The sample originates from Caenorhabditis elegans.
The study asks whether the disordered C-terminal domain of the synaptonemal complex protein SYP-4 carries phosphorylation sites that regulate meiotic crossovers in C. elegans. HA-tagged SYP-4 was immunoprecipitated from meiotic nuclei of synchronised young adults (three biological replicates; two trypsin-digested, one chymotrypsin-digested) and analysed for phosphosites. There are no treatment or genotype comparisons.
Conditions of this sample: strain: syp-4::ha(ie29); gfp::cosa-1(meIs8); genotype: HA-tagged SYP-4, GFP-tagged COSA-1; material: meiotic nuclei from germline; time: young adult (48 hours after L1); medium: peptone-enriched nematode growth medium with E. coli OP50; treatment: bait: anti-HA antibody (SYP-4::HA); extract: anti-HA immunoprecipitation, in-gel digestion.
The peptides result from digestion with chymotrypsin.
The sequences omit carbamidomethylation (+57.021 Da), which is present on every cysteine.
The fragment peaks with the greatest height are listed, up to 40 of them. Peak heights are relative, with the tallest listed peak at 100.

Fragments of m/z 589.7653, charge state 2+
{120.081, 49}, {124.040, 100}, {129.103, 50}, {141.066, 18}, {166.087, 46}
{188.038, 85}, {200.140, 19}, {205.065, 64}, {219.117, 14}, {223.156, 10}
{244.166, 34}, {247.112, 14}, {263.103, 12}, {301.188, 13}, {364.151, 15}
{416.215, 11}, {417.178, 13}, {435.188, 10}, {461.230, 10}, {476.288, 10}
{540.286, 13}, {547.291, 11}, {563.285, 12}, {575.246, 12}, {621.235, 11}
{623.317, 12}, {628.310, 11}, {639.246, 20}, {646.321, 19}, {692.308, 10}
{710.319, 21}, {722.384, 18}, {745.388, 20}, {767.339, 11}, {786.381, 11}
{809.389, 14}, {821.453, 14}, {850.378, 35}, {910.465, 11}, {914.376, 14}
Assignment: GM[Oxidation]FDTAKM[Oxidation]VF
Conf.: confident, 99%
Modified residues: oxidation on M2 and oxidation on M8
Theoretical neutral mass: 1177.5148 Da
Cleavages seen: 5 of 9
Order not fixed by the main ion series: G1-M2, F3-A6
Peak identities:
m/z 120.081: F immonium
m/z 141.066: b_2-CH4SO+
m/z 166.087: y_1+
m/z 205.065: b_2+
m/z 301.188: TAK internal
m/z 364.151: FDT internal
m/z 416.215: DTAK internal
m/z 435.188: FDTA internal
m/z 476.288: y_4-CH4SO+
m/z 540.286: y_4+
m/z 575.246: b_6-CH4SO+
m/z 621.235: b_6-H2O+
m/z 639.246: b_6+
m/z 767.339: b_7+
m/z 809.389: y_7-H2O+
m/z 850.378: b_8-CH4SO+
m/z 910.465: y_8-CH4SO+
m/z 914.376: b_8+